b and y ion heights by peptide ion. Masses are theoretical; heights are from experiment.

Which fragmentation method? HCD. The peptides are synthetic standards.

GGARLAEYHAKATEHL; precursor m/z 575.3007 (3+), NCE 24
132.102 74 y1
269.161 273 y2
385.214 62 y7^2
453.743 209 y8^2
478.241 611 b9^2
499.251 51 y4
513.759 550 b10^2
535.275 999 y9^2
570.288 652 y5
577.807 270 b11^2
613.325 95 b12^2
655.352 626 b7
663.849 76 b13^2
698.383 249 y6
728.371 385 b14^2
769.420 362 y7
796.900 204 b15^2
818.416 241 b8
955.474 79 b9

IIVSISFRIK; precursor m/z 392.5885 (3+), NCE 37
147.113 546 y1
227.175 352 b2
260.197 112 y2
416.298 140 y3
563.366 135 y4
650.398 999 y5
763.482 293 y6
850.515 919 y7

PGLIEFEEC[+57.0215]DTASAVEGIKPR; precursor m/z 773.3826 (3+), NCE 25
155.081 378 b2
175.119 102 y1
268.166 758 b3
285.690 102 y5^2
350.211 187 y6^2
381.250 475 b4
399.745 185 y7^2
400.267 271 y3
435.264 120 y8^2
478.780 185 y9^2
510.292 504 b5
513.351 49 y4
514.298 80 y10^2
564.822 141 y11^2
570.372 434 y5
657.361 244 b6
699.415 577 y6
702.351 206 y13^2
766.872 241 y14^2
786.403 167 b7
798.483 306 y7
831.394 413 y15^2
869.520 200 y8
904.928 899 y16^2
915.446 132 b8
956.552 261 y9
969.449 999 y17^2
1025.991 340 y18^2
1027.589 83 y10
1082.533 133 y19^2
1111.044 156 y20^2
1190.503 118 b10

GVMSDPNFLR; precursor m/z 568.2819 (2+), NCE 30
157.097 145 b2
175.119 50 y1
288.138 65 b3
288.203 26 y2
323.687 58 y5^2
375.170 27 b4
381.201 11 y6^2
435.271 13 y3
490.237 61 y8^2
549.314 26 y4
646.367 999 y5
761.394 219 y6
848.426 520 y7
961.445 10 b9
979.467 374 y8

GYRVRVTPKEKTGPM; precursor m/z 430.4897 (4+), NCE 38
150.058 169 y1
221.092 63 b2
247.111 548 y2
304.133 116 y3
316.685 450 b5^2
353.214 43 b9^3
366.219 155 b6^2
377.193 135 b3
396.228 139 b10^3
405.180 81 y4
416.743 999 b7^2
438.926 184 b11^3
448.255 49 y12^3
465.269 107 b8^2
472.609 51 b12^3
491.616 570 b13^3
500.289 28 y13^3
523.967 39 b14^3
529.317 619 b9^2
533.275 131 y5
593.838 237 b10^2
622.345 126 y11^2
657.886 194 b11^2
662.318 128 y6
736.920 26 b13^2
790.413 33 y7
929.532 60 b8

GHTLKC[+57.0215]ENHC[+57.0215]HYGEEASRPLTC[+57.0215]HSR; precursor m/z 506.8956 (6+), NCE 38
175.119 429 y1
195.088 999 b2
200.109 80 y3^2
262.151 459 y2
280.124 62 y4^2
296.135 297 b3
399.210 332 y3
435.716 110 y7^2
557.283 205 y9^2
559.241 193 y4
592.801 425 y10^2
657.323 463 y11^2
660.288 198 y5
721.844 197 y12^2
750.355 654 y13^2
773.372 96 y6
831.886 176 y14^2
870.425 225 y7

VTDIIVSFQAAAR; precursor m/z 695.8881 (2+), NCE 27
175.119 99 y1
201.123 999 b2
316.150 130 b3
429.234 200 b4
542.318 109 b5
663.357 252 y6
750.389 331 y7
849.458 364 y8
1190.653 87 y11

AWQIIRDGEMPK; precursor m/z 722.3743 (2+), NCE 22
147.113 290 y1
244.166 999 y2
375.206 395 y3
386.182 171 b3
561.270 386 y5
593.816 214 y10^2
883.478 235 b7
1058.566 210 y9
1069.542 308 b9
1200.583 839 b10

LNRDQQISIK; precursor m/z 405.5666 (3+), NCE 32
147.113 999 y1
192.621 17 b3^2
228.134 57 b2
230.660 6 y4^2
250.135 77 b4^2
260.197 325 y2
314.164 115 b5^2
347.229 644 y3
378.193 57 b6^2
384.235 43 b3
460.313 294 y4
478.251 18 b8^2
494.283 117 y8^2
499.262 312 b4
551.304 696 y9^2
588.372 52 y5
627.321 208 b5
716.430 22 y6
755.379 248 b6
831.457 22 y7
868.464 6 b7
955.496 91 b8

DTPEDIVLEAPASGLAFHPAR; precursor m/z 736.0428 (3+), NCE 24
175.119 43 y1
217.082 212 b2
240.638 14 y4^2
246.156 4 y2
314.135 8 b3
314.172 50 y5^2
343.209 201 y3
349.690 23 y6^2
406.232 8 y7^2
434.743 28 y8^2
443.177 42 b4
478.259 41 y9^2
480.268 120 y4
513.778 11 y10^2
558.204 72 b5
562.304 668 y11^2
597.823 504 y12^2
627.336 111 y5
662.344 628 y13^2
671.288 186 b6
698.373 140 y6
718.886 999 y14^2
768.420 887 y15^2
770.357 125 b7
811.457 29 y7
824.962 157 y16^2
868.479 94 y8
882.476 266 y17^2
932.460 15 b18^2
946.997 95 y18^2
955.511 57 y9
995.523 501 y19^2
1012.483 44 b9
1016.505 8 b20^2
1026.548 30 y10
1083.520 29 b10
1123.601 255 y11
1194.638 68 y12
1323.680 32 y13
1436.765 20 y14

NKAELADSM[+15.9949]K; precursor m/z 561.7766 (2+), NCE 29
147.113 439 y1
243.145 286 b2
314.177 306 b6^2
314.182 306 b3
381.180 138 y3
504.755 116 y9^2
567.244 103 y5
680.328 172 y6
809.371 426 y7
880.408 999 y8

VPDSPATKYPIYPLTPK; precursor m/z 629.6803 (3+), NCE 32
147.113 117 y1
197.128 182 b2
244.166 999 y2
278.179 77 y5^2
312.155 101 b3
345.213 219 y3
359.710 63 y6^2
398.714 11 b8^2
399.187 158 b4
458.297 24 y4
464.779 675 y8^2
480.245 54 b9^2
496.240 6 b5
528.772 44 b10^2
546.310 159 y9^2
555.350 797 y5
567.277 66 b6
585.314 37 b11^2
610.358 20 y10^2
660.882 26 y11^2
666.845 27 b12^2
668.325 65 b7
696.400 23 y12^2
715.372 10 b13^2
718.413 611 y6
744.927 238 y13^2
788.443 225 y14^2
796.420 142 b8
822.438 6 b15^2
831.497 169 y7
845.956 200 y15^2
894.483 186 y16^2
928.550 857 y8
959.483 84 b9
1091.614 188 y9
1169.620 15 b11
1219.708 32 y10
1320.756 23 y11
1332.683 26 b12
1391.793 11 y12
1488.846 7 y13

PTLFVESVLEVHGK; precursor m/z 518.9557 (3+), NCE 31
147.113 54 y1
171.100 15 y3^2
199.108 128 b2
204.134 129 y2
285.156 22 y5^2
312.192 94 b3
341.193 281 y3
341.698 226 y6^2
391.232 46 y7^2
434.748 45 y8^2
440.262 250 y4
459.260 286 b4
499.269 42 y9^2
548.803 53 y10^2
558.329 247 b5
569.304 515 y5
622.338 85 y11^2
678.880 86 y12^2
682.388 999 y6
687.371 184 b6
729.404 71 y13^2
774.403 194 b7
781.457 170 y7
868.489 288 y8
873.472 37 b8
997.531 149 y9
1096.600 54 y10
1243.668 33 y11

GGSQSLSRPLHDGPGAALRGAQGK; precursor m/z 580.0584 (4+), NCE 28
115.050 17 b2
147.113 50 y1
202.082 63 b3
204.134 43 y2
330.141 36 b4
387.199 17 b8^2
417.173 48 b5
445.569 99 y14^3
492.267 20 b10^2
513.296 60 y11^2
515.615 19 y16^3
541.807 284 y12^2
560.797 85 b11^2
567.648 75 y17^3
596.659 371 y18^3
599.320 220 y13^2
618.310 63 b12^2
634.354 345 y19^3
646.821 46 b13^2
663.364 999 y20^3
667.850 97 y14^2
705.367 49 b22^3
706.051 153 y21^3
724.374 81 b23^3
735.061 63 y22^3
759.376 16 b16^2
772.918 45 y16^2
773.390 61 b8
794.895 15 b17^2
894.485 17 y18^2
983.527 35 b10
1082.607 18 y12